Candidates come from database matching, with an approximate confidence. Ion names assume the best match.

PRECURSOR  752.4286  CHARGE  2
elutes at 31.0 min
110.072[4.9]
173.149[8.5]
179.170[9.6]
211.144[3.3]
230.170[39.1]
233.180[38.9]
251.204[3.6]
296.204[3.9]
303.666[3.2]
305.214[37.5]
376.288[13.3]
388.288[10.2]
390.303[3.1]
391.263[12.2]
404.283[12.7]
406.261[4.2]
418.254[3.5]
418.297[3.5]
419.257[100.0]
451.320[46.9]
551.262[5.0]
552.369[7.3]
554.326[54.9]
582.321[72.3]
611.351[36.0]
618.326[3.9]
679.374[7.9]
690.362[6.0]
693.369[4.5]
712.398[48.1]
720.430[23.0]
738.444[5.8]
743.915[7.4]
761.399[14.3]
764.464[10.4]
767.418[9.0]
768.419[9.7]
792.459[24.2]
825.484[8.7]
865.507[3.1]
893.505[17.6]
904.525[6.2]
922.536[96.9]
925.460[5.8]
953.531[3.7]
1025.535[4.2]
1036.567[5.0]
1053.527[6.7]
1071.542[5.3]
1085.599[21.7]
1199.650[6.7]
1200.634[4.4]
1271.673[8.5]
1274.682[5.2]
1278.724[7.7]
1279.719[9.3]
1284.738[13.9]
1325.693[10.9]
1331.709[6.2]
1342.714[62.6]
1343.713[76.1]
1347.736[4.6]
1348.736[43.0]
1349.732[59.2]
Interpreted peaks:
* 451.320 = y1+
* 611.351 = y2+
* 712.398 = y3+
* 825.484 = y4+
* 922.536 = y5+
* 1085.599 = y6+
* 419.257 = b1+
* 582.321 = b2+
* 679.374 = b3+
* 792.459 = b4+
* 893.505 = b5+
* 1053.527 = b6+
* 904.525 = y5-H2O+
* 391.263 = a1+
* 554.326 = a2+
* 764.464 = a4+
* 865.507 = a5+
* 1025.535 = a6+
* 743.915 = p-NH3++
* 211.144 = PL internal
* 305.214 = intact tag
Best candidate: (tmtpro)-NYPLTC(cam)K(tmtpro) (confidence 0.99)
Modifications: a TMTpro tag on the N-terminus, carbamidomethylation on C6 and a TMTpro tag on K7
Calculated monoisotopic mass: 1502.8412 Da
Precursor mass error: +0.9 ppm
Matched intensity: 52%
Bonds covered: 6 of 6
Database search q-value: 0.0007
From protein: F-BAR and double SH3 domains protein 2 (FCHSD2, O94868)
Organism: Homo sapiens

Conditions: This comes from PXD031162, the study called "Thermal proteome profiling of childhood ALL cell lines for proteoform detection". The sample was sourced from Homo sapiens. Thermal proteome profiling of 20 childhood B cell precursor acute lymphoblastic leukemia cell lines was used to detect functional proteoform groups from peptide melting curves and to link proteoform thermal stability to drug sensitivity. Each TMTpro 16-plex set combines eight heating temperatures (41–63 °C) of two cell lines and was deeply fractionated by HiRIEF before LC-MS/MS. Sample conditions: material: cells; health: childhood B cell precursor acute lymphoblastic leukemia; extract: soluble protein after heat treatment; fraction: 56. Protease for the digest: trypsin. MS2 spectra: HCD, acquired on Q Exactive HF.